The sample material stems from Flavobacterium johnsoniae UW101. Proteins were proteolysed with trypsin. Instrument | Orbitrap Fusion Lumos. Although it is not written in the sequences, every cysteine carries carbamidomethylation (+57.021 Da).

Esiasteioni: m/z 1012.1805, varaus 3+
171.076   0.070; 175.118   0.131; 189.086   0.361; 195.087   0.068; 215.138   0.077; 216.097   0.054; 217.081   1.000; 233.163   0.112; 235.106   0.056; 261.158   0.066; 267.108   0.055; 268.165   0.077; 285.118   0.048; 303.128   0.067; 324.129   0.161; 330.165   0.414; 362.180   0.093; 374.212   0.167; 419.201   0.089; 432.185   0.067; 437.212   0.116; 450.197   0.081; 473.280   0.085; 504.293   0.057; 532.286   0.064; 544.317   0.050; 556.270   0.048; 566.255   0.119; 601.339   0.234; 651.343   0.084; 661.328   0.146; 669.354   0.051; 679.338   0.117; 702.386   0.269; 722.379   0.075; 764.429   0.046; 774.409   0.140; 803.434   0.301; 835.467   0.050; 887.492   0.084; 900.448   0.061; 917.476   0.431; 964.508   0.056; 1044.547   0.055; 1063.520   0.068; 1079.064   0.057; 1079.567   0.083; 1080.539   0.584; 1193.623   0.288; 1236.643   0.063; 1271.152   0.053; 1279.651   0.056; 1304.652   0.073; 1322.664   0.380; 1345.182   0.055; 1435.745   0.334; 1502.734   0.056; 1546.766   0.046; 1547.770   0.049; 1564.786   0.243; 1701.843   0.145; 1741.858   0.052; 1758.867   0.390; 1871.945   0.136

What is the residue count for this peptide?
29 amino acid residues.

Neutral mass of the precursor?
The calculation (m/z − 1.00728) × 3 returns 3033.520 Da.

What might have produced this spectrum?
{"SEIFSNTVATLIGHEIEIYNTTGAVGAAR": "very high, 99%"}

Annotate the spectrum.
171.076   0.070 [unknown]; 175.118   0.131 [y1]; 189.086   0.361 [a2]; 195.087   0.068 [internal GH]; 215.138   0.077 [internal TL]; 216.097   0.054 [internal NT]; 217.081   1.000 [b2]; 233.163   0.112 [internal IF-CO]; 235.106   0.056 [internal FS]; 261.158   0.066 [internal IF]; 267.108   0.055 [internal HE]; 268.165   0.077 [unknown]; 285.118   0.048 [internal SNT-H2O]; 303.128   0.067 [internal SNT]; 324.129   0.161 [internal GHE]; 330.165   0.414 [b3]; 362.180   0.093 [unknown]; 374.212   0.167 [y4]; 419.201   0.089 [unknown]; 432.185   0.067 [unknown]; 437.212   0.116 [internal IGHE]; 450.197   0.081 [internal FSNT]; 473.280   0.085 [y5]; 504.293   0.057 [unknown]; 532.286   0.064 [unknown]; 544.317   0.050 [y6]; 556.270   0.048 [unknown]; 566.255   0.119 [unknown]; 601.339   0.234 [y7]; 651.343   0.084 [unknown]; 661.328   0.146 [unknown]; 669.354   0.051 [unknown]; 679.338   0.117 [unknown]; 702.386   0.269 [y8]; 722.379   0.075 [unknown]; 764.429   0.046 [unknown]; 774.409   0.140 [unknown]; 803.434   0.301 [y9]; 835.467   0.050 [unknown]; 887.492   0.084 [unknown]; 900.448   0.061 [y10-NH3]; 917.476   0.431 [y10]; 964.508   0.056 [unknown]; 1044.547   0.055 [unknown]; 1063.520   0.068 [y11-NH3]; 1079.064   0.057 [y21²⁺]; 1079.567   0.083 [y21²⁺ 13C]; 1080.539   0.584 [y11]; 1193.623   0.288 [y12]; 1236.643   0.063 [unknown]; 1271.152   0.053 [y25-NH3²⁺]; 1279.651   0.056 [y25²⁺]; 1304.652   0.073 [y13-H2O]; 1322.664   0.380 [y13]; 1345.182   0.055 [unknown]; 1435.745   0.334 [y14]; 1502.734   0.056 [unknown]; 1546.766   0.046 [y15-H2O]; 1547.770   0.049 [y15-NH3]; 1564.786   0.243 [y15]; 1701.843   0.145 [y16]; 1741.858   0.052 [unknown]; 1758.867   0.390 [y17]; 1871.945   0.136 [y18]

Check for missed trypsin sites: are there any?
There are none.

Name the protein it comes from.
Carbohydrate kinase, FGGY (Fjoh_2000, A5FID2), residues 413 to 441.